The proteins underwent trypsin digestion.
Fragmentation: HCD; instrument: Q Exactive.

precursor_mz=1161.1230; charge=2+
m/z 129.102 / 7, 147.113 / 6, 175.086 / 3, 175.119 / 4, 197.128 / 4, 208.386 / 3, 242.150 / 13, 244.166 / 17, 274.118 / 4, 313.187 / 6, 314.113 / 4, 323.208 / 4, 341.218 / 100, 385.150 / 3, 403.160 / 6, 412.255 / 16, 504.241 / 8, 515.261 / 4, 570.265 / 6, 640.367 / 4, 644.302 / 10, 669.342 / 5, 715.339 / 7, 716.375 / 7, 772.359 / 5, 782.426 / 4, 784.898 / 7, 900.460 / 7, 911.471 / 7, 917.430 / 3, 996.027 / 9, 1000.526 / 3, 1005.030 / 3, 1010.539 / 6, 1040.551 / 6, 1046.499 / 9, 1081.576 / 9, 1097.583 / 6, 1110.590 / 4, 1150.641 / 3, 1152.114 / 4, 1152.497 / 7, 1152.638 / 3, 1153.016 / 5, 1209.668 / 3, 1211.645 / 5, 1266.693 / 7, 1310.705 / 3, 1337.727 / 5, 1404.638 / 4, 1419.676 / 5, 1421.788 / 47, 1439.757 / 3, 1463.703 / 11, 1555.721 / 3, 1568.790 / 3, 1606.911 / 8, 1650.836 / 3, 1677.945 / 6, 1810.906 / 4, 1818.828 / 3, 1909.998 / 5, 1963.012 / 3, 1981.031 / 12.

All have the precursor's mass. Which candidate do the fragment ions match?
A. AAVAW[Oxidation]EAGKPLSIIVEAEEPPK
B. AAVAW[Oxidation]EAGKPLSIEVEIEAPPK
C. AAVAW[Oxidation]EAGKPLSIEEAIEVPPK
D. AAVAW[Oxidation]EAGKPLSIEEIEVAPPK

Pick D, AAVAW[Oxidation]EAGKPLSIEEIEVAPPK.

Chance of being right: 0.90
Marked peaks: 129.102 = y1-H2O, 147.113 = y1, 242.150 = b3, 244.166 = y2, 274.118 = internal AW[Oxidation], 313.187 = b4, 323.208 = y3-H2O, 341.218 = y3, 385.150 = internal AW[Oxidation]E-H2O, 403.160 = internal AW[Oxidation]E, 412.255 = y4, 515.261 = b5, 640.367 = y6, 644.302 = b6, 669.342 = internal PLSIEE, 715.339 = b7, 772.359 = b8, 784.898 = b15^2+, 900.460 = b9, 996.027 = y18-H2O^2+, 1005.030 = y18^2+, 1040.551 = y19^2+, 1081.576 = y20-NH3^2+, 1110.590 = b11, 1152.114 = prec-H2O^2+, 1211.645 = y11, 1310.705 = b13, 1421.788 = y13, 1439.757 = b14, 1568.790 = b15, 1606.911 = y15, 1677.945 = y16, 1810.906 = b17, 1909.998 = b18, 1963.012 = b19-H2O, 1981.031 = b19